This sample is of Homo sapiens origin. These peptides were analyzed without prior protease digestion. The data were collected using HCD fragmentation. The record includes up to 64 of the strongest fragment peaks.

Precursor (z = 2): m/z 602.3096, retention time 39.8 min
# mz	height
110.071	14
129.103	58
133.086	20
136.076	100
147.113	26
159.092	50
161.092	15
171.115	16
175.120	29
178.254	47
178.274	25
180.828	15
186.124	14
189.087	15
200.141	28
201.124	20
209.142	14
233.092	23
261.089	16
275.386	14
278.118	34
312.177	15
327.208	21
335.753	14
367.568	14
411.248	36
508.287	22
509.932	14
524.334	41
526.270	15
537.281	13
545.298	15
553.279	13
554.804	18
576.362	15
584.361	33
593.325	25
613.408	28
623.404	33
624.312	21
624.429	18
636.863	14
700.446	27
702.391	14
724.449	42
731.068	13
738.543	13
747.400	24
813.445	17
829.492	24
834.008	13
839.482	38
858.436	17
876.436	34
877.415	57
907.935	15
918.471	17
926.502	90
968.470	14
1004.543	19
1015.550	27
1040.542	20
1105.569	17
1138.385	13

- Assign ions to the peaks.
  136.076	imm. Y
926.502	y8
724.449	y6
524.334	y4
839.482	y7
411.248	y3
278.118	b2
623.404	y5
175.120	y1
1040.542	y9
261.089	b2-NH3
312.177	y2
110.071	imm. H

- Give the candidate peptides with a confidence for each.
  1. YNSDTVLVHR [very strong, 99%]

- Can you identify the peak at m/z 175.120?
  m/z 175.120 is due to y1, that is, the last residue (R), charge 1+.

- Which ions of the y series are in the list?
  y1, y2, y3, y4, y5, y6, y7, y8 and y9.

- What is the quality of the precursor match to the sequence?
  Error +0.2 ppm vs. calculated m/z 602.3095.

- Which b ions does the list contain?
  b2.